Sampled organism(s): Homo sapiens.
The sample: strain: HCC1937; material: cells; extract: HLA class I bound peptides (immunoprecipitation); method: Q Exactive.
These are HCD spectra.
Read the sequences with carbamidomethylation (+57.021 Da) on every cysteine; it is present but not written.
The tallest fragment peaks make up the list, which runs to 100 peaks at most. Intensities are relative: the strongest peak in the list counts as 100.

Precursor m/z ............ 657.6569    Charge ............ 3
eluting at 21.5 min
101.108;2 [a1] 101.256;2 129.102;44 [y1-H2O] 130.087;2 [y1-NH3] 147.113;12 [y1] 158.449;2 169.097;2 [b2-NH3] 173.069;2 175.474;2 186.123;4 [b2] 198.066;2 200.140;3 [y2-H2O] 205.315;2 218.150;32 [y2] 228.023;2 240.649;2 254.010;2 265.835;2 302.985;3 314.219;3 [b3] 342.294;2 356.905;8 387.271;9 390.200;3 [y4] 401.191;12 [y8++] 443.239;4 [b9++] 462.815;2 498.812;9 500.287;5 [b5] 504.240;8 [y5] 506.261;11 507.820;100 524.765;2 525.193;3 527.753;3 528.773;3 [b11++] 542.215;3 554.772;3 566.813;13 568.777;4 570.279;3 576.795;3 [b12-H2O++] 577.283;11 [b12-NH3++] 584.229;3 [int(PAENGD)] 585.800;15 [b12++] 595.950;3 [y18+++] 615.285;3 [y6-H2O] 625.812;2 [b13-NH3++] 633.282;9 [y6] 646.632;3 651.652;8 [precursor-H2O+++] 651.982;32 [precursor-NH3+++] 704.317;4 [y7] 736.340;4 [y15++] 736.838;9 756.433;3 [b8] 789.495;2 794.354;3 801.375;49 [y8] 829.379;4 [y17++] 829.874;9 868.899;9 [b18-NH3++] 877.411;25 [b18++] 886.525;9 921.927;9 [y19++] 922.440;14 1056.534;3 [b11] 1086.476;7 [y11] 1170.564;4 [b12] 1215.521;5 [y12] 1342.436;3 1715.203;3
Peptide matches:
#1 KGKADAGKEGNNPAENGDAK, 99%
Mods: none; Chemical formula: C79H131N27O32; Protein match: Non-histone chromosomal protein HMG-17 (HMGN2, P05204); Location: 57-76; Species: Homo sapiens; Measured neutral mass: 1969.949 Da